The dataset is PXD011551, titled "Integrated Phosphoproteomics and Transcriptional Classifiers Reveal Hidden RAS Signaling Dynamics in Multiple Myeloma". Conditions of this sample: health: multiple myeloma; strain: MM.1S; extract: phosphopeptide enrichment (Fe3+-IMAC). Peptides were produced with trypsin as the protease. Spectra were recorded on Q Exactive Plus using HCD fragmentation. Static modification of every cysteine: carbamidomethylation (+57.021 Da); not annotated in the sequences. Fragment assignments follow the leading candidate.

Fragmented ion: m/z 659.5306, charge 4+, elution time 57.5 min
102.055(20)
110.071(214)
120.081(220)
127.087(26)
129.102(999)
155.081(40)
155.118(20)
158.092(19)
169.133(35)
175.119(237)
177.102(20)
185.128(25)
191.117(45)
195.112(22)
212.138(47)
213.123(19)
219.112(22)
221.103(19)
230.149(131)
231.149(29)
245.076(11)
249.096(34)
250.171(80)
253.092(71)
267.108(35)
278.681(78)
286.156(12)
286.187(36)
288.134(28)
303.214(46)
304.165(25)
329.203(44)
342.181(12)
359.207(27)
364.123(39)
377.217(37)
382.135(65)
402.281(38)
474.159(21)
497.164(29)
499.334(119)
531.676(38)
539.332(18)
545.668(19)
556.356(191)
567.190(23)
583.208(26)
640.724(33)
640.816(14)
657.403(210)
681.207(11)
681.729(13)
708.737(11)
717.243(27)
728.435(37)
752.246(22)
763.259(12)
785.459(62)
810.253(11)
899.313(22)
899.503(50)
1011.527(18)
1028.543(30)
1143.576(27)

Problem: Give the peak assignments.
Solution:
y1 175.119
y2 303.214
y3 402.281
y4 499.334
y4(2+) 250.171
y5 556.356
y5(2+) 278.681
y6 657.403
y6(2+) 329.203
y7 728.435
y8 785.459
y9 899.503
y10 1028.543
y11 1143.576
y12(2+) 640.816
b2 230.149
b3 377.217
y1-NH3 158.092
y2-NH3 286.187
y5-NH3 539.332
y10-NH3 1011.527
b2-H2O 212.138
b2-NH3 213.123
b3-H2O 359.207
internal-GP-CO 127.087
internal-GP 155.081
internal-FA-CO 191.117
internal-FA 219.112
internal-DE 245.076
internal-EH-H2O 249.096
internal-HD 253.092
internal-EH 267.108
internal-DEH-H2O 364.123
internal-DEH 382.135
internal-DDEH 497.164
immonium E 102.055
immonium H 110.071
immonium F 120.081

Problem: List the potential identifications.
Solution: TKFAS[Phospho]DDEHDEHDENGATGPVKR
Assignment confidence: very high, 98%

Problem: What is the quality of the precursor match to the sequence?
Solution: The m/z calculates to 659.5319, so the error is -1.9 ppm.